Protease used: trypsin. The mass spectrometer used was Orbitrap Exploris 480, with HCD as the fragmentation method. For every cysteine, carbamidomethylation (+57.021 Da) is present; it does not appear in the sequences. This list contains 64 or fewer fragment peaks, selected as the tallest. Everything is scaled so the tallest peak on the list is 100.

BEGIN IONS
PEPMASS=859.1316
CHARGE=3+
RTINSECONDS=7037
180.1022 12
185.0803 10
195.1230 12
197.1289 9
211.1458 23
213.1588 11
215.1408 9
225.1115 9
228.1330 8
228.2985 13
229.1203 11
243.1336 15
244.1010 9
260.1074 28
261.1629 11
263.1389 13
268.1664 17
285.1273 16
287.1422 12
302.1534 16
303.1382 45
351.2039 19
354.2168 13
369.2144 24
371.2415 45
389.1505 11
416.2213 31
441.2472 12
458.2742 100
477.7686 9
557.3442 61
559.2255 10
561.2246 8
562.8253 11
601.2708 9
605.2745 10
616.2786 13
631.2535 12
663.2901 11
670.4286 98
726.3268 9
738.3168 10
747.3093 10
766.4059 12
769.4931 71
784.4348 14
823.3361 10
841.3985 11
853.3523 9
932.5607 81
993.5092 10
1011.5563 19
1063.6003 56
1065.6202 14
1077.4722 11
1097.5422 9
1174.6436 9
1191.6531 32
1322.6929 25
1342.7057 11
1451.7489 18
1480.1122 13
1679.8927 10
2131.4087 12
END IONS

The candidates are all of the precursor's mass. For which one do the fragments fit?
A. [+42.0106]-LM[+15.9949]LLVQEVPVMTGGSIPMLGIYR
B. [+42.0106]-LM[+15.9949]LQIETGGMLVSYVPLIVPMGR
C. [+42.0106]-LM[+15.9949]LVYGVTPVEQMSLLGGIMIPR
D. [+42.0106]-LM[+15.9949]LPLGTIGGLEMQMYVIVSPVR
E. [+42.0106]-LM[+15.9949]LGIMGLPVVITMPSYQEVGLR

The answer is D.

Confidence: 90%
Peak annotations: y3 371.2415, y4 458.2742, y5 557.3442, y6 670.4286, y7 769.4931, y8 932.5607, y9 1063.6003, y10 1191.6531, y11 1322.6929, y12 1451.7489, b2 303.1382, b3 416.2213, b7 784.4348, b10 1011.5563, y3-NH3 354.2168, y4-NH3 441.2472, y10-NH3 1174.6436, b2-H2O 285.1273, b7-H2O 766.4059, internal PV 197.1289, internal LP 211.1458, internal VI 213.1588, internal TI 215.1408, internal IGG 228.1330, internal LE 243.1336, internal MQ 260.1074, internal YV 263.1389, internal PLG 268.1664, internal PLGT 369.2144, internal EMQ 389.1505